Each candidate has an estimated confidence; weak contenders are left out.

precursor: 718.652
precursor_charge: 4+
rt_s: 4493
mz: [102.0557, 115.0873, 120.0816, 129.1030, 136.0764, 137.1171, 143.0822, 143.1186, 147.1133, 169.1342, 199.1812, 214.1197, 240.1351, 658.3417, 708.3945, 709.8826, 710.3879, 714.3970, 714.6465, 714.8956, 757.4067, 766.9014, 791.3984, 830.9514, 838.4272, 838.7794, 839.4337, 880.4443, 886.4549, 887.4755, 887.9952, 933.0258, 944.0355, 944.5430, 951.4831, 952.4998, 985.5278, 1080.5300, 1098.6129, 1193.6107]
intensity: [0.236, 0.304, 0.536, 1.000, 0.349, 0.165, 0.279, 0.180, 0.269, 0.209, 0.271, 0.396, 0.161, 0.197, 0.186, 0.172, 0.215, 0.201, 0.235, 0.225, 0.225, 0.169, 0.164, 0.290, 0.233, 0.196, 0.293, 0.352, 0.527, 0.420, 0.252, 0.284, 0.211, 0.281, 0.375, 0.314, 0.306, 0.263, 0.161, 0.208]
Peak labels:
| m/z | ion |
|---|---|
| 147.1133 | y1 +K |
| 708.3945 | y6 |
| 880.4443 | y8 +GD |
| 951.4831 | y9 +A |
| 1080.5300 | y10 +E |
| 1193.6107 | y11 +L |
| 709.8826 | y13^2+ +PK |
| 766.9014 | y14^2+ +N |
| 830.9514 | y15^2+ +K |
| 944.0355 | y17^2+ +LI |
| 658.3417 | b6 |
| 757.4067 | b7 +V |
| 886.4549 | b8 +E |
| 985.5278 | b9 +V |
| 1098.6129 | b10 +L |
| 129.1030 | y1-18 |
| 240.1351 | b2-18 |
| 714.3970 | precursor-17^4+ |
| 102.0557 | immonium E |
| 136.0764 | immonium Y |
| 710.3879 | y13^2+ iso1 |
| 714.6465 | precursor-17^4+ iso1 |
| 714.8956 | precursor-17^4+ iso2 |
| 944.5430 | y17^2+ iso1 |
Plausible peptides:
  KEALESVEVLIKNPKLEAGDYADLVK [99%]
PTMs: none
Elemental formula: C129H215N31O42
Calculated monoisotopic mass: 2870.5641 Da
Protein: Cytoskeleton-associated protein 5 (CKAP5, Q14008)
Location: 297-322
Organism: Homo sapiens
Precursor neutral mass: 2870.579 Da

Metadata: Organism(s): Homo sapiens. The sample: extract: whole proteome; method: triplex SILAC (light/medium/heavy), basic reversed-phase fractionation, Q Exactive; silac mix: light DMSO, medium lenalidomide 1 uM, heavy lenalidomide 10 uM; fraction: 13. The proteins had been digested by trypsin. Method used for fragmentation: HCD.